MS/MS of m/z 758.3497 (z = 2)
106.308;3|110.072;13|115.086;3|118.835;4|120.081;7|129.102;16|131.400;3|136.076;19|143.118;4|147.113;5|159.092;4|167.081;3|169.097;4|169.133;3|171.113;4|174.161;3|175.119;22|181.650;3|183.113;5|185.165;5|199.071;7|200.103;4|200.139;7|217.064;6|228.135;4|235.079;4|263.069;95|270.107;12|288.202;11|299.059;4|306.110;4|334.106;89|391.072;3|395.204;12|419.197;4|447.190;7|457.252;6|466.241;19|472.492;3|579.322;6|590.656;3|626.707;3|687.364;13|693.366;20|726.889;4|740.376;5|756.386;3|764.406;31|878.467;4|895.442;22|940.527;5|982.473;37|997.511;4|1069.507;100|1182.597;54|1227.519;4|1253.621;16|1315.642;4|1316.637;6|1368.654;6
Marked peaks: 175.119 y1, 395.204 y3, 466.241 y4, 579.322 y5, 693.366 y6, 764.406 y7, 895.442 y8, 982.473 y9, 1069.507 y10, 1182.597 y11, 1253.621 y12, 1368.654 y13, 263.069 b2, 334.106 b3, 447.190 b4, 199.071 b2-CH4SO, 270.107 b3-CH4SO, 235.079 a2, 306.110 a3, 419.197 a4, 200.139 internal NI-CO, 228.135 internal NI, 136.076 immonium Y
Putative peptide: M(ox)DALSSMANIAGYR (0.99)
Elemental formula: C62H102N18O22S2
Calculated mass: 1514.6857 Da
Error: -0.6 ppm
Backbone bonds with an ion: 12 of 13
Organism: Paracoccus denitrificans
Measured neutral mass: 1514.685 Da

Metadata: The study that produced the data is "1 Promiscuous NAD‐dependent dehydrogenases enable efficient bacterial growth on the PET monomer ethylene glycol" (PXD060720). Source organism: Paracoccus denitrificans SD1. Sample details: material: cells. The protein sample was treated with trypsin for digestion. The spectra come from Orbitrap Exploris 480, and fragmentation was by HCD.